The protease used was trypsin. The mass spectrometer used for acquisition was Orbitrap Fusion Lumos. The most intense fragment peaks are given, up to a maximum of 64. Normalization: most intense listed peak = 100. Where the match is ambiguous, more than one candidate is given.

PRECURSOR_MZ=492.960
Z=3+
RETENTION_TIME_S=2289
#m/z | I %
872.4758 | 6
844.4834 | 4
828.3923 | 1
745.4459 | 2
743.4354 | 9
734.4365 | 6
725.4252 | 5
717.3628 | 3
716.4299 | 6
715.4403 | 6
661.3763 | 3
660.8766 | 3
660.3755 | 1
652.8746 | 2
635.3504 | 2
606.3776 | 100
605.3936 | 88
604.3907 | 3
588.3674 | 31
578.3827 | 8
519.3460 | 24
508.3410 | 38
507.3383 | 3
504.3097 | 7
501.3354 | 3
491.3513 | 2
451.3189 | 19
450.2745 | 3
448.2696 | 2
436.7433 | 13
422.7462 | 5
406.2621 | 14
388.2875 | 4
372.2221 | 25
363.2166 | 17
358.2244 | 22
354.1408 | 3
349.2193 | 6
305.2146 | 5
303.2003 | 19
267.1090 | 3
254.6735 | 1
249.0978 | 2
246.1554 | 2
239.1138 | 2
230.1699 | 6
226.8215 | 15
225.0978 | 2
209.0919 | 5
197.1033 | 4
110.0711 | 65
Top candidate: [TMTpro]-TLSHEPGK[TMTpro]
P(correct): 99%
Modified residues: a TMTpro tag on the N-terminus and a TMTpro tag on K8
Elemental formula: C53[13C]14H111N13[15N]4O19
Calculated mass: 1475.8593 Da
Bonds covered: 7 of 7
Precursor neutral mass: 1475.858 Da
Stretches of unproven order: none
Labelled peaks:
451.3189,y1
508.3410,y2
254.6735,y2++
605.3936,y3
303.2003,y3++
734.4365,y4
406.2621,b1
519.3460,b2
606.3776,b3
743.4354,b4
372.2221,b4++
872.4758,b5
436.7433,b5++
716.4299,y4-H2O
501.3354,b2-H2O
588.3674,b3-H2O
725.4252,b4-H2O
363.2166,b4-H2O++
491.3513,a2
578.3827,a3
715.4403,a4
844.4834,a5
197.1033,SH-CO internal
225.0978,SH internal
239.1138,HE-CO internal
249.0978,HE-H2O internal
267.1090,HE internal
354.1408,SHE internal
110.0711,H immonium
305.2146,intact tag